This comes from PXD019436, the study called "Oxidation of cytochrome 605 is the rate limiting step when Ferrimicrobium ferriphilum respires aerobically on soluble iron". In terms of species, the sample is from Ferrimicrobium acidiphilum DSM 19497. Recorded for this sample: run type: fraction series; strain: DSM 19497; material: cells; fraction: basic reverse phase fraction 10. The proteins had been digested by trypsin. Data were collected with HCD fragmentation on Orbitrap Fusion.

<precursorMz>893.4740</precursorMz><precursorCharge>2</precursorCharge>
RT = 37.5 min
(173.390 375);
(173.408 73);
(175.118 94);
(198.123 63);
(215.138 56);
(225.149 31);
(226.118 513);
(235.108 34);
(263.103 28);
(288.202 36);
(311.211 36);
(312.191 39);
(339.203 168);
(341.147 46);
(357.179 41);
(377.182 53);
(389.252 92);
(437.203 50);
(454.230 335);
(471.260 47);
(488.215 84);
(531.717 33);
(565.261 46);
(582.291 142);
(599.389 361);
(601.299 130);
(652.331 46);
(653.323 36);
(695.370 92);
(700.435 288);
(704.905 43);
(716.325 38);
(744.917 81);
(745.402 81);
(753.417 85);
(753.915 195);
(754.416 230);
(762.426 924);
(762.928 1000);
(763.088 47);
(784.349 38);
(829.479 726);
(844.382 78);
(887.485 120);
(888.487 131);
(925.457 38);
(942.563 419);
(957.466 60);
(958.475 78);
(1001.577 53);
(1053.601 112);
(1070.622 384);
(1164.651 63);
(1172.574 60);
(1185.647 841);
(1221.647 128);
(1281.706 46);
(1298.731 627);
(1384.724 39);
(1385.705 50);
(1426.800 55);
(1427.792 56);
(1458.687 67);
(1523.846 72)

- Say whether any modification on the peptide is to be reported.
  No.

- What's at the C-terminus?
  R (arginine).

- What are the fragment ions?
  762.928 -> y13²⁺ iso1, 762.426 -> y13²⁺, 1185.647 -> y10, 829.479 -> y7, 1298.731 -> y11, 226.118 -> int(PQ), 942.563 -> y8, 1070.622 -> y9, 599.389 -> y5, 454.230 -> int(DPQL), 700.435 -> y6, 754.416 -> y13-NH3²⁺ iso1, 753.915 -> y13-NH3²⁺, 339.203 -> int(PQL), 582.291 -> int(PQLDQ), 601.299 -> b5, 1053.601 -> y9-NH3, 175.118 -> y1, 695.370 -> int(PQLDQI), 389.252 -> y3, 753.417 -> y13-H2O²⁺, 488.215 -> b4, 844.382 -> b7, 1523.846 -> y13, 198.123 -> int(PQ-CO), 957.466 -> b8, 215.138 -> int(IT), 1427.792 -> y12 iso1, 1426.800 -> y12, 1281.706 -> y11-NH3, 341.147 -> int(DPQ), 357.179 -> int(QLD), 312.191 -> int(TPI), 716.325 -> b6, 288.202 -> y2, 235.108 -> a2, 263.103 -> b2

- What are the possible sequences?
  FDPQLDQIETPITIR
Certainty: 0.99

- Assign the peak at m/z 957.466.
  m/z: 957.466 | Ion: b8 | Description: the first 8 residues (FDPQLDQI), charge 1+

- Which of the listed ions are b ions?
  b2, b4, b5, b6, b7 and b8.

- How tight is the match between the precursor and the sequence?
  Expected m/z 893.4727; deviation +1.4 ppm.